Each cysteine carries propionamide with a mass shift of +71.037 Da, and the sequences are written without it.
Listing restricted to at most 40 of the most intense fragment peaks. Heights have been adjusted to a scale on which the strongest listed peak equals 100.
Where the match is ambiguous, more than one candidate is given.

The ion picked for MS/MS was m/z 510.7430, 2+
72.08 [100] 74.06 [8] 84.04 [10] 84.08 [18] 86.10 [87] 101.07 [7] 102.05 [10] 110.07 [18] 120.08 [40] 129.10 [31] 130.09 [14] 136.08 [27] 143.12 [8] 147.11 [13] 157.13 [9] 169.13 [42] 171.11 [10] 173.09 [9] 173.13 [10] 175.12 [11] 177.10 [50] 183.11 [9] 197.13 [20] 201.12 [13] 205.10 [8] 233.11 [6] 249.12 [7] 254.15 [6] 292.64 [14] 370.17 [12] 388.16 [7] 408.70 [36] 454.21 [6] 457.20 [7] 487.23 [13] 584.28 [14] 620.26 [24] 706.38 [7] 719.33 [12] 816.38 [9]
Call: GFPVYSHVD (0.99)
Formula: C48H65N11O14; Calculated mass: 1019.4712 Da; Backbone bonds with an ion: 6 of 8; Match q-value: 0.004; Protein match: Glycine N-acyltransferase (GLYAT, Q2KIR7); Location: 257-265; Measured neutral mass: 1019.471 Da; Peptide ends: one end was not made by the enzyme; Order taken from the database: G1-F2, V8-D9
Marked peaks:
72.08 [100](imm V) 74.06 [8](?) 84.04 [10](?) 84.08 [18](?) 86.10 [87](?) 101.07 [7](?) 102.05 [10](?) 110.07 [18](imm H) 120.08 [40](imm F) 129.10 [31](?) 130.09 [14](?) 136.08 [27](imm Y) 143.12 [8](?) 147.11 [13](?) 157.13 [9](?) 169.13 [42](internal-PV-CO) 171.11 [10](?) 173.09 [9](?) 173.13 [10](?) 175.12 [11](?) 177.10 [50](a2) 183.11 [9](?) 197.13 [20](internal-PV) 201.12 [13](?) 205.10 [8](b2) 233.11 [6](y2) 249.12 [7](?) 254.15 [6](?) 292.64 [14](?) 370.17 [12](y3) 388.16 [7](internal-YSH) 408.70 [36](y7 2+) 454.21 [6](?) 457.20 [7](y4) 487.23 [13](internal-VYSH) 584.28 [14](internal-PVYSH) 620.26 [24](y5) 706.38 [7](?) 719.33 [12](y6) 816.38 [9](y7)

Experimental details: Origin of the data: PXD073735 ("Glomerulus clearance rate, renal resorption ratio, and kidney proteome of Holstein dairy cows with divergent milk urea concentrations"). The sample was taken from Bos taurus. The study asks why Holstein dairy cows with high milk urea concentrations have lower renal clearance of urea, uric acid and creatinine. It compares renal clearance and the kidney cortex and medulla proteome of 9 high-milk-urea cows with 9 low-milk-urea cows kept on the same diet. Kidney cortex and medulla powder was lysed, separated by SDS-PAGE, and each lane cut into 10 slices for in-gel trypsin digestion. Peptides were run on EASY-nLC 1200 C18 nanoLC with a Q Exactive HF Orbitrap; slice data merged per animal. The sample: strain: German Holstein; material: kidney cortex and medulla; medium: total mixed ration, 15% crude protein. Proteins were subjected to digestion with trypsin. The measurements were made on Q Exactive HF.